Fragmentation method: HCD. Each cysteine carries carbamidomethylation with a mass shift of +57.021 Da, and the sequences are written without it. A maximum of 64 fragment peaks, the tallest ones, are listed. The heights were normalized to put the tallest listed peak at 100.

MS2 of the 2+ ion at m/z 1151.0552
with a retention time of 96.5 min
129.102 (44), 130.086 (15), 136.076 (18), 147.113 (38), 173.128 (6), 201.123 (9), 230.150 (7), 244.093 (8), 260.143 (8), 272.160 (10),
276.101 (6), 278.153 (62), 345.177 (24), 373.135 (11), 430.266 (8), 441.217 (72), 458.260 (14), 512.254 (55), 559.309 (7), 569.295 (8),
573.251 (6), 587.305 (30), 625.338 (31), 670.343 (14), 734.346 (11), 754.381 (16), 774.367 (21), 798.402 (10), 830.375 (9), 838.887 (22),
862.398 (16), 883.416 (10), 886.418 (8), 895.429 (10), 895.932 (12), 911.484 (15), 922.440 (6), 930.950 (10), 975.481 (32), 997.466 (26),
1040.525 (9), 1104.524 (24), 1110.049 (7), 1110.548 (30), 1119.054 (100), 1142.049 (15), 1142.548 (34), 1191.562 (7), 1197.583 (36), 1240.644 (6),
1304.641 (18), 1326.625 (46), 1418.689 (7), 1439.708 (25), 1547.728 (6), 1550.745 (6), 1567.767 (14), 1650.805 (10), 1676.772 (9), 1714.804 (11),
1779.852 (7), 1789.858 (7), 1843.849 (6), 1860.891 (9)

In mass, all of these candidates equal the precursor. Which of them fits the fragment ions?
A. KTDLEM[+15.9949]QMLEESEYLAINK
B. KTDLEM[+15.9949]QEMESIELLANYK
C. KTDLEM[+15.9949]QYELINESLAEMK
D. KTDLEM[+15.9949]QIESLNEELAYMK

(D)
Number of matched b and y ions: 12 for A, 12 for B, 13 for C and 34 for D.

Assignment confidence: 99%
Annotation:
147.113  y1
278.153  y2
441.217  y3
512.254  y4
625.338  y5
754.381  y6
883.416  y7
997.466  y8
1110.548  y9
1197.583  y10
1326.625  y11
1439.708  y12
1567.767  y13
1714.804  y14
1843.849  y15
230.150  b2
345.177  b3
458.260  b4
587.305  b5
734.346  b6
862.398  b7
975.481  b8
1104.524  b9
1191.562  b10
1304.641  b11
1418.689  b12
1547.728  b13
774.367  b13++
1676.772  b14
838.887  b14++
1789.858  b15
895.429  b15++
1860.891  b16
930.950  b16++
129.102  y1-H2O
130.086  y1-NH3
260.143  y2-H2O
1550.745  y13-NH3
1650.805  y14-CH4SO
1779.852  y15-CH4SO
569.295  b5-H2O
670.343  b6-CH4SO
798.402  b7-CH4SO
911.484  b8-CH4SO
1040.525  b9-CH4SO
1240.644  b11-CH4SO
830.375  b14-NH3++
886.418  b15-H2O++
430.266  a4
559.309  a5
1119.054  p-CH4SO++
1142.049  p-H2O++
1142.548  p-NH3++
173.128  internal SL-CO
201.123  internal SL
244.093  internal NE
276.101  internal M[+15.9949]Q
373.135  internal NEE
136.076  Imm-Y
895.932  b15++ M+1